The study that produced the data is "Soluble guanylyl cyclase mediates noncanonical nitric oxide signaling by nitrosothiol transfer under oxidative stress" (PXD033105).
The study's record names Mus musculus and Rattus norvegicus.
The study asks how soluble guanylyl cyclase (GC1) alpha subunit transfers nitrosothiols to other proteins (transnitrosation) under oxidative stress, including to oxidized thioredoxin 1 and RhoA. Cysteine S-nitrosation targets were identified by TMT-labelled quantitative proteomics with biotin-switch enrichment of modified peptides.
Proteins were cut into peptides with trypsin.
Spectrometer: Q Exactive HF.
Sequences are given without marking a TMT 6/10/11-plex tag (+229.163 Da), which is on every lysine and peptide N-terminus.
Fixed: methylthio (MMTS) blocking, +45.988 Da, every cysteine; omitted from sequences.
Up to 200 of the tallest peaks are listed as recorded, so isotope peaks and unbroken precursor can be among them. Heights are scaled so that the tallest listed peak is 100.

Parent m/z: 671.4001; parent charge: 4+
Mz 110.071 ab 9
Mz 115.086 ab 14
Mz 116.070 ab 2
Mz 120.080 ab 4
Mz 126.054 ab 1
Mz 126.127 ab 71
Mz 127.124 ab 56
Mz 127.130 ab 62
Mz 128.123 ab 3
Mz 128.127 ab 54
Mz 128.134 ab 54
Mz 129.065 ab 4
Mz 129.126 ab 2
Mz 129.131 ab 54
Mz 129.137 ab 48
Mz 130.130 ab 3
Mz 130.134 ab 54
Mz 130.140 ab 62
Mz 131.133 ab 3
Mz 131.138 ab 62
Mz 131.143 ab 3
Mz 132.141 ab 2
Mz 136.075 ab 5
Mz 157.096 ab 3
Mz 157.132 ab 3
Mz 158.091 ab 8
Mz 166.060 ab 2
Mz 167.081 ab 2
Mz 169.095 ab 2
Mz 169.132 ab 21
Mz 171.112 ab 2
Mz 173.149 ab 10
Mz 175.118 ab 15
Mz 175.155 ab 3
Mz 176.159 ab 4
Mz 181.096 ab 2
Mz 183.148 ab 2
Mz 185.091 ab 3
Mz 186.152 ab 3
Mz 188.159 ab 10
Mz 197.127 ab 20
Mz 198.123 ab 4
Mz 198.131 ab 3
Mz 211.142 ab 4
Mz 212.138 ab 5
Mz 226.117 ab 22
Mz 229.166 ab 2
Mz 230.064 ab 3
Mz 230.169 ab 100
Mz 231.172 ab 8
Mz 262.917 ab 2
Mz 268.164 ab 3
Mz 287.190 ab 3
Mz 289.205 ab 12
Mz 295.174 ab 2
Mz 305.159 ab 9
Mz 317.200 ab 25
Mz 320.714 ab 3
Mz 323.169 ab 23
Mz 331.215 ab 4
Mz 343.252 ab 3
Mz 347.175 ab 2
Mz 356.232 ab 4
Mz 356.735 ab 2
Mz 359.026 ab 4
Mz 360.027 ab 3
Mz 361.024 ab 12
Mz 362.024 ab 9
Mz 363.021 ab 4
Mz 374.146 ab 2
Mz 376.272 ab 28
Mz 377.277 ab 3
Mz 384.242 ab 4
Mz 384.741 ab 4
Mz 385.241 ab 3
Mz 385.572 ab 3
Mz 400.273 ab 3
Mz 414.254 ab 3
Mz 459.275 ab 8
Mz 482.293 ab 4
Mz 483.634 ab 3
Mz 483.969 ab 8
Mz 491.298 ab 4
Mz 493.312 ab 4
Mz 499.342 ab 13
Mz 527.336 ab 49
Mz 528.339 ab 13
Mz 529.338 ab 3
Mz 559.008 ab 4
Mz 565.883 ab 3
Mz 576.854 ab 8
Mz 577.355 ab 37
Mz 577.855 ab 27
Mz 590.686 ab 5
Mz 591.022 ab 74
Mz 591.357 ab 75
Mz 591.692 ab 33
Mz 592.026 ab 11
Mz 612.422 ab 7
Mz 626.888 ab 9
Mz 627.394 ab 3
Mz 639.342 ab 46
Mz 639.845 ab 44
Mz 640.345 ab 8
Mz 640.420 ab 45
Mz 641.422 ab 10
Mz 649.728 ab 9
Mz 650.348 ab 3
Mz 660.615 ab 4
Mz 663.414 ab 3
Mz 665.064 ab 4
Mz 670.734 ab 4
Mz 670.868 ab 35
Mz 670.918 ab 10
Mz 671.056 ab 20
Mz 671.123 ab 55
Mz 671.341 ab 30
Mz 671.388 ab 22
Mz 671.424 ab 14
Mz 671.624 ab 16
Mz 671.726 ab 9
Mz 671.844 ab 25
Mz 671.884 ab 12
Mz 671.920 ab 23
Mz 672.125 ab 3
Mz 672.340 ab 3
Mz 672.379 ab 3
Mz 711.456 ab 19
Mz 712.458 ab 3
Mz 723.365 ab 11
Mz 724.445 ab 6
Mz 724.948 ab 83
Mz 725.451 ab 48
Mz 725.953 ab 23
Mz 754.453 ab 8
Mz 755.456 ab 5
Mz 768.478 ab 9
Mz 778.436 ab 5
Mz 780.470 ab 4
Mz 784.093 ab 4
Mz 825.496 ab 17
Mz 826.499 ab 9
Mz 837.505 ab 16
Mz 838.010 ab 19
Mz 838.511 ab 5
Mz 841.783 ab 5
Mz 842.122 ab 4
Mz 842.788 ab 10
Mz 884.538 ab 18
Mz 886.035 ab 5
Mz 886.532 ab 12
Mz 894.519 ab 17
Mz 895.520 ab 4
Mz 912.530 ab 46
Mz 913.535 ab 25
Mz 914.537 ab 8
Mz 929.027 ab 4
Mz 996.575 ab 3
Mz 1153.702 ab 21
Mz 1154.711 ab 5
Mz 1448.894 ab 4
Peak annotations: 376.272 -> y1 +K, 491.298 -> y2 +D, 493.312 -> y4^2 +HK, 1153.702 -> y6 +PA, 577.355 -> y6^2, 626.888 -> y7^2 +V, 1448.894 -> y9 +PV, 724.948 -> y9^2, 483.634 -> y9^3, 837.505 -> y11^2 +PQ, 886.035 -> y12^2 +P, 591.022 -> y12^3, 317.200 -> b1 +S, 414.254 -> b2 +P, 527.336 -> b3 +L, 640.420 -> b4 +L, 711.456 -> b5 +A, 768.478 -> b6 +G, 825.496 -> b7 +G, 912.530 -> b8 +S, 780.470 -> y10-17^2, 894.519 -> b8-18, 289.205 -> a1, 499.342 -> a3, 612.422 -> a4, 884.538 -> a8, 129.065 -> int. AG, 157.096 -> int. SP-28, 167.081 -> int. SP-18, 169.095 -> int. PA, 169.132 -> int. PV-28, 183.148 -> int. PL-28, 185.091 -> int. SP, 197.127 -> int. PV, 198.123 -> int. PQ-28, 211.142 -> int. PL, 226.117 -> int. PQ, 268.164 -> int. VPA, 323.169 -> int. PPQ, 663.414 -> int. PAHK, 778.436 -> int. PAHKD, 110.071 -> imm. H, 230.169 -> whole tag, 126.127 -> reporter, 127.124 -> reporter, 127.130 -> reporter, 128.123 -> reporter, 128.127 -> reporter, 128.134 -> reporter, 129.126 -> reporter, 129.131 -> reporter, 129.137 -> reporter, 130.130 -> reporter, 130.134 -> reporter, 130.140 -> reporter, 131.133 -> reporter, 131.138 -> reporter, 131.143 -> reporter, 132.141 -> reporter 13C, 198.131 -> int. PV 13C, 231.172 -> whole tag 13C, 377.277 -> y1 13C, 528.339 -> b3 13C, 529.338 -> b3 13C2, 577.855 -> y6^2 13C, 591.357 -> y12^3 13C, 591.692 -> y12^3 13C2, 592.026 -> y12^3 13C3, 627.394 -> y7^2 13C, 641.422 -> b4 13C, 712.458 -> b5 13C, 725.451 -> y9^2 13C, 725.953 -> y9^2 13C2, 826.499 -> b7 13C, 838.010 -> y11^2 13C, 838.511 -> y11^2 13C2, 895.520 -> b8-18 13C, 913.535 -> b8 13C, 914.537 -> b8 13C2, 1154.711 -> y6 13C
Candidates:
- SPLLAGGSPPQPVVPAHKDK: very high, 99%
Modified residues: only the fixed ones
Elemental formula: C114[13C]12H207N28[15N]3O32
Precursor mass error: -4.6 ppm
Cleavages seen: 15 of 19
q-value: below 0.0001
Neutral mass: 2681.571 Da